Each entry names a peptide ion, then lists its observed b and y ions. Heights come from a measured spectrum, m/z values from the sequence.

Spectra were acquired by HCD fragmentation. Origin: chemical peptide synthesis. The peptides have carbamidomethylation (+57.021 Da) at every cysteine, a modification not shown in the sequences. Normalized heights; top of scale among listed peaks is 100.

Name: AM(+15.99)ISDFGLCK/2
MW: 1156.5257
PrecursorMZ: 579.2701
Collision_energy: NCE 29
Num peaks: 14
147.11 14 y1
219.08 92 b2
307.14 33 y2
332.16 9 b3
419.20 3 b4
420.23 5 y3
477.25 15 y4
534.22 2 b5
543.75 6 y9++
624.32 31 y5
738.31 1 b7
739.34 21 y6
826.38 83 y7
939.46 100 y8

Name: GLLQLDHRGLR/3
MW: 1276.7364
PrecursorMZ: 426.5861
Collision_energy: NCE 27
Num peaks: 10
171.11 11 b2
175.12 3 y1
284.20 4 b3
319.70 54 y5++
345.22 2 y3
377.21 6 y6++
433.75 29 y7++
497.78 65 y8++
554.32 100 y9++
638.38 2 y5

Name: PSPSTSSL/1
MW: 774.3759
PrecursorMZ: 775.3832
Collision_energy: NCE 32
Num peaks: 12
185.09 19 b2
219.13 6 y2
282.14 2 b3
306.17 3 y3
369.18 10 b4
407.21 6 y4
470.22 6 b5
494.25 3 y5
557.26 6 b6
591.30 100 y6
644.29 4 b7
678.33 14 y7

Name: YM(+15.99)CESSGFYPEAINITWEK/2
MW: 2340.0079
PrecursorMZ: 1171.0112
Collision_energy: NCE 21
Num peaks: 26
147.11 3 y1
276.16 8 y2
311.11 7 b2
462.23 9 y3
471.14 7 b3
563.28 32 y4
600.18 12 b4
676.37 6 y5
687.21 6 b5
790.41 23 y6
903.49 6 y7
974.53 6 y8
978.33 24 b8
1015.96 11 y17++
1141.40 48 b9
1200.63 100 y10
1363.69 43 y11
1367.49 6 b11
1438.53 4 b12
1510.76 6 y12
1551.61 12 b13
1567.78 16 y13
1654.81 9 y14
1741.84 10 y15
1778.74 9 b15
1870.89 4 y16

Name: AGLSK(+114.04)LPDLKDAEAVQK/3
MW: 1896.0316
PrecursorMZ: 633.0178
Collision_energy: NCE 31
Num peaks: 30
129.07 8 b2
147.11 16 y1
242.15 11 b3
275.17 14 y2
329.18 7 b4
374.24 6 y3
444.74 15 y8++
445.28 9 y4
501.28 55 y9++
558.80 7 y10++
571.32 15 b5
574.32 6 y5
607.32 68 y11++
645.36 13 y6
663.87 44 y12++
684.40 27 b6
726.89 3 b13++
760.38 48 y7
762.41 7 b14++
784.94 33 y13++
811.94 3 b15++
828.45 100 y14++
884.99 13 y15++
888.48 14 y8
896.48 9 b8
913.50 9 y16++
1001.56 8 y9
1009.57 3 b9
1213.64 34 y11
1326.73 2 y12

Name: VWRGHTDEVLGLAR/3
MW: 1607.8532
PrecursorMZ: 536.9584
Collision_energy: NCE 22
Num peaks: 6
416.26 57 y4
426.71 29 b7++
491.23 43 b8++
529.35 57 y5
540.76 100 b9++
597.31 43 b10++

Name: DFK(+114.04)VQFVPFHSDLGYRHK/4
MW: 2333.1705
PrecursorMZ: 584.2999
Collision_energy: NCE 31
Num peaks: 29
147.11 4 y1
263.10 3 b2
284.17 1 y2
366.69 2 b5++
387.22 5 y6++
440.22 2 b6++
452.90 13 y11+++
488.25 2 y8++
505.24 11 b3
556.78 21 y9++
604.31 5 b4
630.32 9 y10++
660.36 5 y5
678.84 100 y11++
680.35 6 b10++
691.37 4 y16+++
728.38 8 y12++
732.37 8 b5
773.44 6 y6
801.91 12 y13++
865.94 3 y14++
866.43 4 b14++
879.44 12 b6
888.47 3 y7
915.48 1 y15++
975.50 7 y8
978.50 2 b7
1112.56 2 y9
1356.68 1 y11

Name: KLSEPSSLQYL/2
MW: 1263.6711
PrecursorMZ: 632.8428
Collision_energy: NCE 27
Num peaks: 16
132.10 12 y1
242.19 2 b2
295.17 64 y2
329.22 2 b3
421.73 5 b8++
423.22 4 y3
458.26 18 b4
485.76 11 b9++
567.30 12 b10++
642.35 4 b6
729.38 18 b7
807.42 11 y7
842.46 27 b8
936.47 1 y8
970.52 100 b9
1133.58 12 b10

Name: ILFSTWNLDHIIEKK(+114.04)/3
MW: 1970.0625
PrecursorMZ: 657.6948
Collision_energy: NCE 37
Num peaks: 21
227.18 83 b2
261.16 100 y1
374.24 5 b3
389.25 74 y2
441.26 4 y6++
518.29 43 y3
555.32 8 y8++
612.34 18 y9++
631.38 53 y4
705.38 27 y10++
744.46 22 y5
755.90 14 y11++
799.42 22 y12++
872.95 14 y13++
881.52 40 y6
975.53 11 b8
996.55 32 y7
1109.63 22 y8
1223.67 24 y9
1227.62 10 b10
1409.75 8 y10

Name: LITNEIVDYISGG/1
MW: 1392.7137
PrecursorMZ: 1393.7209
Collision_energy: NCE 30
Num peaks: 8
227.18 10 b2
328.22 4 b3
442.27 9 b4
571.31 100 b5
684.39 35 b6
783.46 13 b7
898.49 28 b8
1061.55 16 b9